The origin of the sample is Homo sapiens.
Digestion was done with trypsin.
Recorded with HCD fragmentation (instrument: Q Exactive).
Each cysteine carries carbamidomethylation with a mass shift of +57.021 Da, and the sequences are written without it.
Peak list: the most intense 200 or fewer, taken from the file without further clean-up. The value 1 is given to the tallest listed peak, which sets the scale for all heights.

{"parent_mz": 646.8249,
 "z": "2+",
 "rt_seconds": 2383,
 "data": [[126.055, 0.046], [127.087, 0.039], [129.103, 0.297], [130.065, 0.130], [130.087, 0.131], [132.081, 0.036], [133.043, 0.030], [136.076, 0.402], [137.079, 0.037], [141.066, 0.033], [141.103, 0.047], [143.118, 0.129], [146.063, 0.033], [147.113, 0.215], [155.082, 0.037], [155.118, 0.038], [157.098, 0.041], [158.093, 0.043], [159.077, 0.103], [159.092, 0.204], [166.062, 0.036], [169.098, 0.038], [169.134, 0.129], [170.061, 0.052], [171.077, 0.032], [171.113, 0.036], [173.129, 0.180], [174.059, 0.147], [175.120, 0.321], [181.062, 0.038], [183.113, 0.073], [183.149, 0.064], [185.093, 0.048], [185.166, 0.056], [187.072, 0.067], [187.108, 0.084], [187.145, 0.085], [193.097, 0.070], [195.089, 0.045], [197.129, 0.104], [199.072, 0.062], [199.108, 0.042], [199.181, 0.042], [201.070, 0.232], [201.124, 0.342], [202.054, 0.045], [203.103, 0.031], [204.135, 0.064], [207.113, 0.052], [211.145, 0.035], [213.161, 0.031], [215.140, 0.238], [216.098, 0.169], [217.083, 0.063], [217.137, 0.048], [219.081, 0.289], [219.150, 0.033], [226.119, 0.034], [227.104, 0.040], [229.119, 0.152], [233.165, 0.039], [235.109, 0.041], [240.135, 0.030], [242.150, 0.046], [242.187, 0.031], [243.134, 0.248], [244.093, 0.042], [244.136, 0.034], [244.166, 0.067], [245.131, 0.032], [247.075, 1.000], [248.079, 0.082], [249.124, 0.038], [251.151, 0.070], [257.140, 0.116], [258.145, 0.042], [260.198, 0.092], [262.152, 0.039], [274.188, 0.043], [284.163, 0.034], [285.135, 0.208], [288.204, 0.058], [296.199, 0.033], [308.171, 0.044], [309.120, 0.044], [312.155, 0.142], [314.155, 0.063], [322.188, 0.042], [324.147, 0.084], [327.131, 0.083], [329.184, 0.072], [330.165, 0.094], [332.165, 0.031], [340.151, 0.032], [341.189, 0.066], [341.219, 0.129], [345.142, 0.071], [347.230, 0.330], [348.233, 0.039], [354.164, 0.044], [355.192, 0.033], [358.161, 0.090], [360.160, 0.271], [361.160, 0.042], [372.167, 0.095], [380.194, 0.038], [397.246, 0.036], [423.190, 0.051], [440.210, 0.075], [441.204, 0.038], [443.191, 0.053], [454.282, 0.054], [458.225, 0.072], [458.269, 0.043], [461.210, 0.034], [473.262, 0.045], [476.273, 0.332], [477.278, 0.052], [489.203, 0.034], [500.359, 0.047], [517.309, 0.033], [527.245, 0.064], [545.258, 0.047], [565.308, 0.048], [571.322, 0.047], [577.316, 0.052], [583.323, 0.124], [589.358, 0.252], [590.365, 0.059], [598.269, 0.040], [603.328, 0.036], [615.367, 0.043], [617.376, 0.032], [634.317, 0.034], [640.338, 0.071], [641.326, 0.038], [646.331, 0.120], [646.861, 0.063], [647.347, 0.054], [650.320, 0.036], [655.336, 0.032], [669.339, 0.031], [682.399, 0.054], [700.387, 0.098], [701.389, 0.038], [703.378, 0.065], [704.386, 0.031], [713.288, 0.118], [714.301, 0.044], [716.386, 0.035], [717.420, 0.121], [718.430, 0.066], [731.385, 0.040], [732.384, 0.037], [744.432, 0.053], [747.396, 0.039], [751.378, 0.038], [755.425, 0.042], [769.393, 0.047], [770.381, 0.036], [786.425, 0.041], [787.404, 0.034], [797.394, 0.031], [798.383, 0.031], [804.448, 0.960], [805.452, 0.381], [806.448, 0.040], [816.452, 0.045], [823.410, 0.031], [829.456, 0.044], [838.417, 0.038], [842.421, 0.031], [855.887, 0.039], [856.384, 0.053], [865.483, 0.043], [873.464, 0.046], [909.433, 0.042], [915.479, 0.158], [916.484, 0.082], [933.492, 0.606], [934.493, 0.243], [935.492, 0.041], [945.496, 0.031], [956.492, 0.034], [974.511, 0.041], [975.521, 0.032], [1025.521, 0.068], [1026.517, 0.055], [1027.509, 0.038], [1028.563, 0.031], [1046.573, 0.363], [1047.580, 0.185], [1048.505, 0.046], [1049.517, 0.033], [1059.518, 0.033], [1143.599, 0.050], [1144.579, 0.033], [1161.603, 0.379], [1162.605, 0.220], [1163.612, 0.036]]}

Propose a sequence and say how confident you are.
MDLESQIESLK (near certain, 99%)

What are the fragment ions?
129.103 [y1-H2O], 130.087 [y1-NH3], 147.113 [y1], 173.129 [int SL-CO], 183.113 [int SL-H2O], 199.072 [int ES-H2O], 201.124 [int SL], 215.140 [int LE-CO], 216.098 [int SQ], 217.083 [int ES], 219.081 [a2], 229.119 [int DL], 242.150 [int QI], 242.187 [y2-H2O], 243.134 [int LE], 244.136 [int LE M+1], 247.075 [b2], 248.079 [b2 M+1], 260.198 [y2], 312.155 [int LES-H2O], 327.131 [int ESQ-H2O], 329.184 [int SQI], 330.165 [int LES], 332.165 [a3], 340.151 [int DLE-H2O], 345.142 [int ESQ], 347.230 [y3], 348.233 [y3 M+1], 358.161 [int DLE], 360.160 [b3], 361.160 [b3 M+1], 458.225 [int LESQ], 461.210 [a4], 476.273 [y4], 477.278 [y4 M+1], 489.203 [b4], 589.358 [y5], 590.365 [y5 M+1], 700.387 [y6-NH3], 701.389 [y6-NH3 M+1], 717.420 [y6], 718.430 [y6 M+1], 804.448 [y7], 805.452 [y7 M+1], 915.479 [y8-H2O], 916.484 [y8-H2O M+1], 933.492 [y8], 934.493 [y8 M+1], 935.492 [y8 M+2], 1028.563 [y9-H2O], 1046.573 [y9], 1047.580 [y9 M+1], 1143.599 [y10-H2O], 1144.579 [y10-NH3], 1161.603 [y10], 1162.605 [y10 M+1], 1163.612 [y10 M+2]